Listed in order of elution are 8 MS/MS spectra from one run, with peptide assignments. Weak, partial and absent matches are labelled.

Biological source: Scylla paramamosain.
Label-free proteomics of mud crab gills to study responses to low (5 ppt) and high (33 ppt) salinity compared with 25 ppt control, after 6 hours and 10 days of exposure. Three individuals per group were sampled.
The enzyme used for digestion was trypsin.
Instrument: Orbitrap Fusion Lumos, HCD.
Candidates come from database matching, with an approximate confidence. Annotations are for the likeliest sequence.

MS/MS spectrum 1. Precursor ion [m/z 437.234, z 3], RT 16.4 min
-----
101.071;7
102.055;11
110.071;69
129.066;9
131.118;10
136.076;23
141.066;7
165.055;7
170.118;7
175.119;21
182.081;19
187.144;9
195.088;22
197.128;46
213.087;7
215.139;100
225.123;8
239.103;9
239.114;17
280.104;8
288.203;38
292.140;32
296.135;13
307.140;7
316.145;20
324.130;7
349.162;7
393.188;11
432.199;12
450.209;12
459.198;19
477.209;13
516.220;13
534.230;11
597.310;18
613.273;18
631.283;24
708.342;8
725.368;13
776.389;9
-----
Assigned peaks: y1 at 175.119, y2 at 288.203, y5 at 597.310, y6 at 725.368, y6-NH3 at 708.342, b2-NH3 at 225.123, imm(Q) at 101.071, imm(E) at 102.055, imm(H) at 110.071
Assignment: LQETLQGHDLR
Confidence: high
Modified residues: none
Matched intensity: 27%
Bond coverage: 4 of 10
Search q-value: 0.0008
Precursor neutral mass: 1308.680 Da

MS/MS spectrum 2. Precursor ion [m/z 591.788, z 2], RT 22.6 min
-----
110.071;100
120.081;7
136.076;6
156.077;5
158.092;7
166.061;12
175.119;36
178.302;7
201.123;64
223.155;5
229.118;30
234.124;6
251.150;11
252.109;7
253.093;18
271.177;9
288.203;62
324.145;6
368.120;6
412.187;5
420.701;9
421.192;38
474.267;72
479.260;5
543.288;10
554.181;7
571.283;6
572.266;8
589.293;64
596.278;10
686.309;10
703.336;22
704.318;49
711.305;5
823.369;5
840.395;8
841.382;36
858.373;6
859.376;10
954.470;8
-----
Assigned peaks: no assignments
Assignment: none found
Precursor neutral mass: 1181.561 Da

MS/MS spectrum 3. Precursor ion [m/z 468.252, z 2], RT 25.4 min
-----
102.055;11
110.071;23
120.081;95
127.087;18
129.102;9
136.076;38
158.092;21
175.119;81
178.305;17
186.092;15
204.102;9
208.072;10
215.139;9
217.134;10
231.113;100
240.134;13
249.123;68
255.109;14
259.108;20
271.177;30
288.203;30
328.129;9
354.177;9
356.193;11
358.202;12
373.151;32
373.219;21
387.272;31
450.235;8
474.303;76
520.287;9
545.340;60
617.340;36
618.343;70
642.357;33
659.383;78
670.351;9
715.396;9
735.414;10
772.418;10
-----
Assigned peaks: y1 at 175.119, y2 at 288.203, y3 at 387.272, y4 at 474.303, y5 at 545.340, y6 at 659.383, y1-NH3 at 158.092, y2-NH3 at 271.177, y6-NH3 at 642.357, b2-H2O at 259.108, b3-H2O at 373.151, a1 at 102.055, a2 at 249.123, imm(F) at 120.081
Assignment: EFNASVLR
Confidence: very high
Modified residues: none
Matched intensity: 57%
Bond coverage: 6 of 7
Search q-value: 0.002
Precursor neutral mass: 934.489 Da

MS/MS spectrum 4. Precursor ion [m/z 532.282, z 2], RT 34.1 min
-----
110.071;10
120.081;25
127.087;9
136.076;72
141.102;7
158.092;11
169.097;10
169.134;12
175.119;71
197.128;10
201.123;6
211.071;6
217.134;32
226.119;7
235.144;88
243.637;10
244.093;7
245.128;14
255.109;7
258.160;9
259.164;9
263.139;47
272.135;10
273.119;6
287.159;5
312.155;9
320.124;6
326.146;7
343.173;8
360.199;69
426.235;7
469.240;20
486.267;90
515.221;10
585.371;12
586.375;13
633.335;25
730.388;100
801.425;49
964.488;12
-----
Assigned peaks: y1 at 175.119, y4 at 486.267, y4++ at 243.637, y5 at 633.335, y6 at 730.388, y7 at 801.425, y8 at 964.488, b2 at 263.139, y1-NH3 at 158.092, y2-H2O at 272.135, y2-NH3 at 273.119, y4-NH3 at 469.240, b2-H2O at 245.128, a2 at 235.144, internal AP-CO at 141.102, internal AP at 169.097, internal PV-CO at 169.134, internal PV at 197.128, internal PVD at 312.155, imm(F) at 120.081, imm(Y) at 136.076
Assignment: VYAPFPVDR
Confidence: very high
Modified residues: none
Matched intensity: 74%
Bond coverage: 6 of 8
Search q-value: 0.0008
Protein match: Uncharacterized protein (D2DSY8)
Species: Scylla paramamosain
Precursor neutral mass: 1062.549 Da

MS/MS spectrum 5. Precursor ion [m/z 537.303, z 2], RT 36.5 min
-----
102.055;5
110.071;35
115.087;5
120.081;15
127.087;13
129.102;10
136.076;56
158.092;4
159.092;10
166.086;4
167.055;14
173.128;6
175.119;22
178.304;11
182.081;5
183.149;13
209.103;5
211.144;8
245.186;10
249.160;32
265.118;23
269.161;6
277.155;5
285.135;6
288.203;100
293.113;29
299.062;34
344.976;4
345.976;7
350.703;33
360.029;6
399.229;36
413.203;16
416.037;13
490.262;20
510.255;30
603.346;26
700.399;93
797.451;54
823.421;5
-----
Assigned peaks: y1 at 175.119, y2 at 288.203, y4 at 490.262, y5 at 603.346, y6 at 700.399, y6++ at 350.703, y7 at 797.451, y7++ at 399.229, b2 at 277.155, y1-NH3 at 158.092, a2 at 249.160, internal PL-CO at 183.149, internal PL at 211.144, internal PLSD at 413.203, internal PPLSD at 510.255, imm(Y) at 136.076
Assignment: LYPPLSDIR
Confidence: high
Modified residues: none
Matched intensity: 66%
Bond coverage: 6 of 8
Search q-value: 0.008
Protein match: Malic enzyme (O3P69_009374, A0AAW0SV84)
Species: Scylla paramamosain
Precursor neutral mass: 1072.591 Da

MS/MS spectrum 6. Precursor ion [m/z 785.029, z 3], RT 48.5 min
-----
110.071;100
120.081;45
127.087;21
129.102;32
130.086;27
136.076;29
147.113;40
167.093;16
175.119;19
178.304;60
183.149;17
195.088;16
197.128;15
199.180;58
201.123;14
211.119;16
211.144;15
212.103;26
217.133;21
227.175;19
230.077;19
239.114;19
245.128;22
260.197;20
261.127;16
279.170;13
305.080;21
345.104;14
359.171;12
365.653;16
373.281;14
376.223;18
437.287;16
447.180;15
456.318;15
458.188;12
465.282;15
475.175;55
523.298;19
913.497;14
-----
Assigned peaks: no assignments
Assignment: no peptide assigned
Precursor neutral mass: 2352.065 Da

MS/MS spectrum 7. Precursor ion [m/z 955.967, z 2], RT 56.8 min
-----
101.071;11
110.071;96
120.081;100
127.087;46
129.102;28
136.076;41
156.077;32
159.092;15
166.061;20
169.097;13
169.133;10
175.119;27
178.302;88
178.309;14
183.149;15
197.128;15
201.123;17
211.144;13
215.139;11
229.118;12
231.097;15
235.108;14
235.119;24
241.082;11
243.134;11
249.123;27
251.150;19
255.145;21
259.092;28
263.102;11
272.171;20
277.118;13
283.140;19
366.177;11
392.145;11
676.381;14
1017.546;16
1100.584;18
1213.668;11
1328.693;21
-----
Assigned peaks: y1 at 175.119, y2 at 272.171, y6 at 676.381, y9 at 1017.546, b2 at 259.092, y2-NH3 at 255.145, y10-CH4SO at 1100.584, y11-CH4SO at 1213.668, y12-CH4SO at 1328.693, b2-H2O at 241.082, a2 at 231.097, imm(F) at 120.081, imm(Y) at 136.076
Assignment: EEFIDLM(ox)NNLGLAYPR
Confidence: high
Modified residues: oxidation on M7
Matched intensity: 36%
Bond coverage: 5 of 15
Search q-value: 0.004
Protein match: Persulfide dioxygenase ETHE1, mitochondrial (O3P69_005751, A0AAW0UA82)
Species: Scylla paramamosain
Precursor neutral mass: 1909.919 Da

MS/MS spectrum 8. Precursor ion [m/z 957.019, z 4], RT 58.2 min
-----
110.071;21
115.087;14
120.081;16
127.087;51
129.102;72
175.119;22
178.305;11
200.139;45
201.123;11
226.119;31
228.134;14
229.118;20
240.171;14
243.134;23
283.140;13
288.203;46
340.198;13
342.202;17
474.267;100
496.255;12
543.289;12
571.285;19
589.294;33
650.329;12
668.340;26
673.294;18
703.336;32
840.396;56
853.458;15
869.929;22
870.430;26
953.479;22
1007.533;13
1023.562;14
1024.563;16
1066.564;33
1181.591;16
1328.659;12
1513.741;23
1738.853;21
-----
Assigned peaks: no assignments
Assignment: no reliable match
Precursor neutral mass: 3824.047 Da